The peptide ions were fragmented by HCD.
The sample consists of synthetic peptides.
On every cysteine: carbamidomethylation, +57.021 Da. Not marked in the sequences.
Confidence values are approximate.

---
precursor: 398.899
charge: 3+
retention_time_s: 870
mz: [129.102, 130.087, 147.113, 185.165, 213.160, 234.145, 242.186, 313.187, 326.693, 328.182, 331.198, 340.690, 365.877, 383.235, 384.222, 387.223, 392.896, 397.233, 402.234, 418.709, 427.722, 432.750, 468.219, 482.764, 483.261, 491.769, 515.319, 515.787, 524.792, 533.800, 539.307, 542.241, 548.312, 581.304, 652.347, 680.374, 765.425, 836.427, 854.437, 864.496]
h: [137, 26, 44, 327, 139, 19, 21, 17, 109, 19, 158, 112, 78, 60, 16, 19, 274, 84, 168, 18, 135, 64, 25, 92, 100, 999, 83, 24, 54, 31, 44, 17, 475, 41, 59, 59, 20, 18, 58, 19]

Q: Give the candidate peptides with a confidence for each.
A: VLKSDHLAPSK, 99%

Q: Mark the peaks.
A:
ion	m/z
y1-H2O	129.102
y1-NH3	130.087
y1	147.113
a2	185.165
b2	213.160
y2	234.145
int LK	242.186
y3-H2O	313.187
y6++	326.693
y9+++	328.182
y3	331.198
b6++	340.690
y10+++	365.877
y4-H2O	384.222
p-H2O+++	392.896
b7++	397.233
y4	402.234
y8++	427.722
b8++	432.750
int KSDH	468.219
y9-H2O++	482.764
y9-NH3++	483.261
y9++	491.769
y5	515.319
b10-H2O++	515.787
b10++	524.792
y10-H2O++	539.307
y10++	548.312
b6	680.374
y8-H2O	836.427
y8	854.437
b8	864.496